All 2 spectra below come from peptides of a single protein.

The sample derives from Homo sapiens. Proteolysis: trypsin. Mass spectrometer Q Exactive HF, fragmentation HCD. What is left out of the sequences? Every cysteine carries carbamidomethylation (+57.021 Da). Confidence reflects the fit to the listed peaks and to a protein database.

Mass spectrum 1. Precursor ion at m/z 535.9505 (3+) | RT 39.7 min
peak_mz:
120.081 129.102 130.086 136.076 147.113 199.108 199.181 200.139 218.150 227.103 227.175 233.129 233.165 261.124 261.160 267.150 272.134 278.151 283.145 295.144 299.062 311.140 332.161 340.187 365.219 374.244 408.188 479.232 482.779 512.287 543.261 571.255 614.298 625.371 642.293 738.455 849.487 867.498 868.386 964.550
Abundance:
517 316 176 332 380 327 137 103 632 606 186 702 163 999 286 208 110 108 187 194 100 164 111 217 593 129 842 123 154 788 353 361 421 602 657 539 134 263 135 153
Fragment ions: 147.113 is y1+, 218.150 is y2+, 365.219 is y3+, 512.287 is y4+, 625.371 is y5+, 738.455 is y6+, 867.498 is y7+, 964.550 is y8+, 482.779 is y8++, 261.124 is b2+, 408.188 is b3+, 571.255 is b4+, 642.293 is b5+, 868.386 is b7+, 129.102 is y1-H2O+, 130.086 is y1-NH3+, 200.139 is y2-H2O+, 849.487 is y7-H2O+, 233.129 is a2+, 543.261 is a4+, 614.298 is a5+, 199.108 is internal PE-CO, 199.181 is internal LL-CO, 227.103 is internal PE, 227.175 is internal LL, 233.165 is internal LF-CO, 261.160 is internal LF, 267.150 is internal FF-CO, 283.145 is internal YF-CO, 295.144 is internal FF, 311.140 is internal YF, 332.161 is internal YAP, 340.187 is internal PEL, 374.244 is internal LLF, 479.232 is internal FYAP, 120.081 is immonium F, 136.076 is immonium Y
Best candidate: PYFYAPELLFFAK (99%)

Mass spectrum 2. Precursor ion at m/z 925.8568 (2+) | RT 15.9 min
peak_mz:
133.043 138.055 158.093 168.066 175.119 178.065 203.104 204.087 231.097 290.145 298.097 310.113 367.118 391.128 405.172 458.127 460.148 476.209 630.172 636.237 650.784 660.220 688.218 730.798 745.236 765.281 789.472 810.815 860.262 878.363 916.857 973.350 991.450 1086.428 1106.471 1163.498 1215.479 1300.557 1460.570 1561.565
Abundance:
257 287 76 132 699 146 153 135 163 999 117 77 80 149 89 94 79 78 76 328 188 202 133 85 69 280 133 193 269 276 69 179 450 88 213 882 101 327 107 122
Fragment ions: 175.119 is y1+, 290.145 is y2+, 405.172 is y3+, 476.209 is y4+, 636.237 is y5+, 765.281 is y6+, 878.363 is y7+, 991.450 is y8+, 1106.471 is y9+, 1163.498 is y10+, 1300.557 is y11+, 650.784 is y11++, 1460.570 is y12+, 730.798 is y12++, 810.815 is y13++, 231.097 is b2+, 391.128 is b3+, 688.218 is b5+, 745.236 is b6+, 860.262 is b7+, 973.350 is b8+, 1086.428 is b9+, 1215.479 is b10+, 1561.565 is b13+, 158.093 is y1-NH3+, 203.104 is a2+, 660.220 is a5+, 916.857 is prec-H2O++, 298.097 is internal CH, 310.113 is internal HGD, 458.127 is internal CCH, 133.043 is immonium C(cam)
Best candidate: TECCHGDLLECADDR (99%)

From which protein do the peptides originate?
Albumin (ALB, P02768).

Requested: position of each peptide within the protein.
PYFYAPELLFFAK (171-183), TECCHGDLLECADDR (267-281).

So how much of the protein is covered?
28/609 residues (5%).